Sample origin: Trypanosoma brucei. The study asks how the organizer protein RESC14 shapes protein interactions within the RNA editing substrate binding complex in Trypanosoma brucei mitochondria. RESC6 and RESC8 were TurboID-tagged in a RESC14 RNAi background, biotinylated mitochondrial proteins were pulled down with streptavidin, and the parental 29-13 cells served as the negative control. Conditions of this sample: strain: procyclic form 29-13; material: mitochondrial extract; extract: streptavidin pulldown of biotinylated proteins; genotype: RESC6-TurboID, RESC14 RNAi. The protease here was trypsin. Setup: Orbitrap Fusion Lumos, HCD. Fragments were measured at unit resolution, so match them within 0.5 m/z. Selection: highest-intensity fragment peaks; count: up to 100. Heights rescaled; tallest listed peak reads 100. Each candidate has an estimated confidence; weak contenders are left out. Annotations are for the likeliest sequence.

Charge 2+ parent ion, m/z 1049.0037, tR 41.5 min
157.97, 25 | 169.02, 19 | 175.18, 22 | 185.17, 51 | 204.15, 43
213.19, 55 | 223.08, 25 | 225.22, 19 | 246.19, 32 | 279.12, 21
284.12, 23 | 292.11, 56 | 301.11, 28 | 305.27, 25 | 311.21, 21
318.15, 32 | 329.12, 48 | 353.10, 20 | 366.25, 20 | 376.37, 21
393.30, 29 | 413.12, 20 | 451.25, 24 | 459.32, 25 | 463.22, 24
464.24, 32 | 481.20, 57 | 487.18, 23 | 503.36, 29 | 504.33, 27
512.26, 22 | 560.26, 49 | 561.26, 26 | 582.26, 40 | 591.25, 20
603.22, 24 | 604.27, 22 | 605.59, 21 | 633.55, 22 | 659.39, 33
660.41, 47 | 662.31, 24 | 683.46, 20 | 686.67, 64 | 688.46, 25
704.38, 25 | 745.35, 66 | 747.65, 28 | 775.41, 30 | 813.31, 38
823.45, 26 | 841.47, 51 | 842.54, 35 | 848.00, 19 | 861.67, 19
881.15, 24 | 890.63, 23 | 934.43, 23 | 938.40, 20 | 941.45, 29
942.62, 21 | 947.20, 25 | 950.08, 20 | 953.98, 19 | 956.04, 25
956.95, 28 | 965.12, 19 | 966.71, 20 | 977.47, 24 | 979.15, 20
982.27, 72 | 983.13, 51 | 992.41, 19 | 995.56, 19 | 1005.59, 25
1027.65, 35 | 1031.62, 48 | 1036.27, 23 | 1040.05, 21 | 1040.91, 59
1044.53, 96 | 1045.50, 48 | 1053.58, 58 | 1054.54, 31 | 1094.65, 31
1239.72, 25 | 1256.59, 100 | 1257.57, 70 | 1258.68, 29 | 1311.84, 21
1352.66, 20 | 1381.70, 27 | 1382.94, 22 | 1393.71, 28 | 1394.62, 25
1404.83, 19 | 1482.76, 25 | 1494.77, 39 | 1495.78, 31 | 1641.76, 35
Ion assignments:
| m/z | ion |
|---|---|
| 204.15 | y2 |
| 318.15 | y3 |
| 481.20 | y4 |
| 582.26 | y5 |
| 745.35 | y6 |
| 1044.53 | y9 |
| 1256.59 | y11 |
| 1393.71 | y12 |
| 1494.77 | y13 |
| 861.67 | y15^2 |
| 213.19 | b2 |
| 376.37 | b3 |
| 504.33 | b4 |
| 603.22 | b5 |
| 704.38 | b6 |
| 841.47 | b7 |
| 938.40 | b8 |
| 1053.58 | b9 |
| 1352.66 | b12 |
| 890.63 | b15^2 |
| 463.22 | y4-H2O |
| 464.24 | y4-NH3 |
| 487.18 | b4-NH3 |
| 823.45 | b7-H2O |
| 185.17 | a2 |
| 1040.05 | prec-H2O^2 |
| 842.54 | b7 isotope |
| 1045.50 | y9 isotope |
| 1054.54 | b9 isotope |
| 1257.57 | y11 isotope |
| 1394.62 | y12 isotope |
| 1495.78 | y13 isotope |
Peptide call: VLYQVTHPDPSDYTYNGK, probability 0.99
Elemental formula: C95H137N23O31
Calculated mass: 2095.9851 Da
Error: +3.7 ppm
Explained intensity: 40%
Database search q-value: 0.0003
From protein: EngB-type G domain-containing protein (Tb07.22O10.800, Q57XL1)
Protein's organism: Trypanosoma brucei
Neutral mass: 2095.993 Da
Order not fixed by the main ion series: V1-L2, P10-D12, G17-K18